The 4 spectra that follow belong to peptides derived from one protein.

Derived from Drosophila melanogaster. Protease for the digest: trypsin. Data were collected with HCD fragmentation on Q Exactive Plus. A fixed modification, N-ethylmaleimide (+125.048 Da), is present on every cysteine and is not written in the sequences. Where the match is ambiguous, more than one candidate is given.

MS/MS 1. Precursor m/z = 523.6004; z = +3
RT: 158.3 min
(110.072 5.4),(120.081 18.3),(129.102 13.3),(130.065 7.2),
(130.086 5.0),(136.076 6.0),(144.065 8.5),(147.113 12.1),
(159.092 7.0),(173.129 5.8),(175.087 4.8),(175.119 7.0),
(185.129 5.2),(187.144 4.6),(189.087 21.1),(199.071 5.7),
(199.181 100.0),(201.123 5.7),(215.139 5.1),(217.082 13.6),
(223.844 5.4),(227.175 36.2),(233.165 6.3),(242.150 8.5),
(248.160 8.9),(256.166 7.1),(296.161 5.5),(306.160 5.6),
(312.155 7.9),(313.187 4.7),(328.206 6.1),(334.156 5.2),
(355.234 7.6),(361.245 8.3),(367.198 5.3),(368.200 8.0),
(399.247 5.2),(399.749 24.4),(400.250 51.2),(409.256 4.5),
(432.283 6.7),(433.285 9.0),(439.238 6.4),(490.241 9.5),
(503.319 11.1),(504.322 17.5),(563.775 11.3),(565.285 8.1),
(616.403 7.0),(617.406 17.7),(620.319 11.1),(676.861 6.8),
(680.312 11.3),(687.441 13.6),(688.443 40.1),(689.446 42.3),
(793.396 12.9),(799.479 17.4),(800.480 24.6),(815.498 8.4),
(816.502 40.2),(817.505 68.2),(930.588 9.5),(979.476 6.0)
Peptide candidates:
* DTLLFWIDSHHGK (very strong, 99%)
Assigned peaks:
m/z 147.11: y1
m/z 565.29: y5
m/z 680.31: y6
m/z 793.40: y7
m/z 979.48: y8
m/z 490.24: y8++
m/z 563.78: y9++
m/z 620.32: y10++
m/z 676.86: y11++
m/z 217.08: b2
m/z 129.10: y1-H2O
m/z 130.09: y1-NH3
m/z 199.07: b2-H2O
m/z 312.16: b3-H2O
m/z 189.09: a2
m/z 110.07: immonium H
m/z 120.08: immonium F
m/z 159.09: immonium W

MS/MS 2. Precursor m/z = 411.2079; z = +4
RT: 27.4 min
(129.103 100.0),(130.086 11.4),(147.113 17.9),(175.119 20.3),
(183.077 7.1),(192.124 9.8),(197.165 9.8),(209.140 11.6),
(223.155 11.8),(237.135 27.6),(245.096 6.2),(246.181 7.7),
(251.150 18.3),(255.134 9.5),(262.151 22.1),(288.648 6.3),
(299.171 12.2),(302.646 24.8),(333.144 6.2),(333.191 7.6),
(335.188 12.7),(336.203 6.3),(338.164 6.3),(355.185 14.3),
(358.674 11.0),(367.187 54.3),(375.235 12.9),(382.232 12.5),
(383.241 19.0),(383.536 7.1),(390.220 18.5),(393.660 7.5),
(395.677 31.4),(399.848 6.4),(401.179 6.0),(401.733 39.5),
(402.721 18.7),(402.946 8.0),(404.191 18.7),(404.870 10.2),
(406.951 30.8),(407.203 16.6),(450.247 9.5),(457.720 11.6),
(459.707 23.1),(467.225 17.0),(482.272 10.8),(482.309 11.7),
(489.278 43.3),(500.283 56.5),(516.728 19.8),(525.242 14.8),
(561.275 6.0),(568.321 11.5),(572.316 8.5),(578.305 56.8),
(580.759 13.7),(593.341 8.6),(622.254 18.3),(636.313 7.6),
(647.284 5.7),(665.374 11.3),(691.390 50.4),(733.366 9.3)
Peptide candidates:
* HLSEHADQNQVHVK (very strong, 99%)
Assigned peaks:
m/z 147.11: y1
m/z 246.18: y2
m/z 383.24: y3
m/z 192.12: y3++
m/z 482.31: y4
m/z 251.15: b2
m/z 467.23: b4
m/z 302.65: b5++
m/z 338.16: b6++
m/z 395.68: b7++
m/z 459.71: b8++
m/z 516.73: b9++
m/z 580.76: b10++
m/z 129.10: y1-H2O
m/z 130.09: y1-NH3
m/z 593.34: y5-NH3
m/z 223.16: a2
m/z 406.95: precursor-NH3++++
m/z 336.20: internal VHV
m/z 407.20: precursor-NH3++++ M+1
Likely interfering peptide: KQATAPM(ox)NLSR/3 at m/z 411.55, with y1 175.12, y2 262.15, y3 375.24, y4 489.28, b5 500.28, y5 636.31, y6 733.37

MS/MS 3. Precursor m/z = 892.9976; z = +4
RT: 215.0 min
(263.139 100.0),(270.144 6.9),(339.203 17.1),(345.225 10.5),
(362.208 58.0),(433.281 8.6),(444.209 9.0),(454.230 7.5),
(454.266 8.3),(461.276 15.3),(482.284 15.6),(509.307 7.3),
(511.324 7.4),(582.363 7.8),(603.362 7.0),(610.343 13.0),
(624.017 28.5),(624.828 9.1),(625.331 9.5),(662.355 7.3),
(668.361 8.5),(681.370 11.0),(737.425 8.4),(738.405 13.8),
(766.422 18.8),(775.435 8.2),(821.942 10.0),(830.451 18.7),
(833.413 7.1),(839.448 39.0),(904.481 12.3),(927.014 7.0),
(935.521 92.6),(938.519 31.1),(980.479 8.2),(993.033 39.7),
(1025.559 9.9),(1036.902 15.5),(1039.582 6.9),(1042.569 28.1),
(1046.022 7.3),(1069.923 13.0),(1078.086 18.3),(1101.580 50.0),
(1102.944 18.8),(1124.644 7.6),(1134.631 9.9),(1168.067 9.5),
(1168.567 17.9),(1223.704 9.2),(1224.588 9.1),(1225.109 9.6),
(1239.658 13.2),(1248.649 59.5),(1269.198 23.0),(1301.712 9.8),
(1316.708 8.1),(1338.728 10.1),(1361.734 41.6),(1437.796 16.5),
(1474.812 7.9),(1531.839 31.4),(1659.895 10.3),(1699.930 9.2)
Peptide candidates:
* YVVVSNLEKPTALAVDPLQGLLFYVTQQHIGR (very strong, 99%)
Assigned peaks:
m/z 345.23: y3
m/z 482.28: y4
m/z 610.34: y5
m/z 738.41: y6
m/z 839.45: y7
m/z 938.52: y8
m/z 1101.58: y9
m/z 1248.65: y10
m/z 624.83: y10++
m/z 1361.73: y11
m/z 681.37: y11++
m/z 1474.81: y12
m/z 1531.84: y13
m/z 766.42: y13++
m/z 1659.90: y14
m/z 830.45: y14++
m/z 935.52: y16++
m/z 624.02: y16+++
m/z 993.03: y17++
m/z 1042.57: y18++
m/z 1078.09: y19++
m/z 1134.63: y20++
m/z 1269.20: y23++
m/z 1036.90: y28+++
m/z 1069.92: y29+++
m/z 1102.94: y30+++
m/z 263.14: b2
m/z 362.21: b3
m/z 461.28: b4
m/z 662.36: b6
m/z 775.44: b7
m/z 904.48: b8
m/z 1301.71: b12
m/z 1699.93: b16
m/z 821.94: y14-NH3++
m/z 927.01: y16-NH3++
m/z 433.28: a4
m/z 270.14: internal PTA
m/z 339.20: internal PLQ
m/z 444.21: internal SNLE
m/z 454.23: internal DPLQ
m/z 454.27: internal PTALA
m/z 509.31: internal PLQGL
m/z 625.33: y10++ M+1

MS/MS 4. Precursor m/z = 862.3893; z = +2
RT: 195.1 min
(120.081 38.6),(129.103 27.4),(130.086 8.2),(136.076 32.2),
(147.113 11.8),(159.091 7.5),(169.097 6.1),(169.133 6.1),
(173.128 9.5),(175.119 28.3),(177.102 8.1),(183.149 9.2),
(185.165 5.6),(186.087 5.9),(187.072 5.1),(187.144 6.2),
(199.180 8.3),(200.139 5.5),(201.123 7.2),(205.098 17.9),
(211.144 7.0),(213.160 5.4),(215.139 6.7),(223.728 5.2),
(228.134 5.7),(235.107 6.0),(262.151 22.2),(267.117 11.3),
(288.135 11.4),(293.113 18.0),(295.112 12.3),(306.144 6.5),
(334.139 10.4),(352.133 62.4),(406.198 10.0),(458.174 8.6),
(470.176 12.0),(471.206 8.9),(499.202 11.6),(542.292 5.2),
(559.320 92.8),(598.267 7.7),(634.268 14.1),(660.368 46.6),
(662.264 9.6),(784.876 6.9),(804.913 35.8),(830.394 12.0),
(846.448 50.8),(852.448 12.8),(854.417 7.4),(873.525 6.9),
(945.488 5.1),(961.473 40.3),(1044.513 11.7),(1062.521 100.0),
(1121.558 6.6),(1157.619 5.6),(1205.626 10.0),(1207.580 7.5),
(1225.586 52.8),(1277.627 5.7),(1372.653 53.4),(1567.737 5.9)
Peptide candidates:
* GFM(ox)FYTDWTPSLSR (very strong, 99%)
Assigned peaks:
m/z 175.12: y1
m/z 262.15: y2
m/z 559.32: y5
m/z 660.37: y6
m/z 846.45: y7
m/z 961.47: y8
m/z 1062.52: y9
m/z 1225.59: y10
m/z 1372.65: y11
m/z 205.10: b2
m/z 352.13: b3
m/z 499.20: b4
m/z 662.26: b5
m/z 542.29: y5-NH3
m/z 1044.51: y9-H2O
m/z 1207.58: y10-H2O
m/z 288.14: b3-CH4SO
m/z 598.27: b5-CH4SO
m/z 177.10: a2
m/z 471.21: a4
m/z 634.27: a5
m/z 830.39: precursor-CH4SO++
m/z 173.13: internal SL-CO
m/z 201.12: internal SL
m/z 267.12: internal FM(ox)-CO
m/z 295.11: internal FM(ox)
m/z 458.17: internal M(ox)FY
m/z 120.08: immonium F
m/z 136.08: immonium Y
m/z 159.09: immonium W

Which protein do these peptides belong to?
LDL receptor protein 1, isoform F (LRP1, A0A0B4KFD1).